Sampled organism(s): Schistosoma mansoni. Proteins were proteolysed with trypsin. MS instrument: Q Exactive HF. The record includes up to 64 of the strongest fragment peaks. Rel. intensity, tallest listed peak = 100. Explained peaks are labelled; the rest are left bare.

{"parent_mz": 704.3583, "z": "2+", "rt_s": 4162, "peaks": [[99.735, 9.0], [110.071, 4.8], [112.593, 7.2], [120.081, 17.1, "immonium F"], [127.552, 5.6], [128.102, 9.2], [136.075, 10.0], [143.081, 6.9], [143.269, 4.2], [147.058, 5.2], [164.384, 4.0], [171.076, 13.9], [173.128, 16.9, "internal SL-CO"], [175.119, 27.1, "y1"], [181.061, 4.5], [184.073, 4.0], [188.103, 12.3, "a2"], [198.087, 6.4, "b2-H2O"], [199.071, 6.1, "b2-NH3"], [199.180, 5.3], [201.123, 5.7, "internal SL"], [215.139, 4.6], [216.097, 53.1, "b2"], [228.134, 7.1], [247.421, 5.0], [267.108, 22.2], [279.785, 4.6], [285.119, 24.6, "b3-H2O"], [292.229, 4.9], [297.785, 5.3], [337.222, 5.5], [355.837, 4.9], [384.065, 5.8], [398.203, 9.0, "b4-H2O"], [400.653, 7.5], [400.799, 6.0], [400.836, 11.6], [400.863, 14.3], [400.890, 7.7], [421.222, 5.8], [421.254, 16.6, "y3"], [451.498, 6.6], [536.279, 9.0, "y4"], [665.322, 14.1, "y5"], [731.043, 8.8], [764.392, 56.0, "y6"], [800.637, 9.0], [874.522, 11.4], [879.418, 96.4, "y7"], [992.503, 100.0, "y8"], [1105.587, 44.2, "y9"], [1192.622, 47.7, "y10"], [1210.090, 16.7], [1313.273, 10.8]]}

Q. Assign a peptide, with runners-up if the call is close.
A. NTSLIDVEDVFR
Est. probability: 99%

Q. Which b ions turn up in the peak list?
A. b2.

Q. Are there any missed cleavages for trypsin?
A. No missed sites.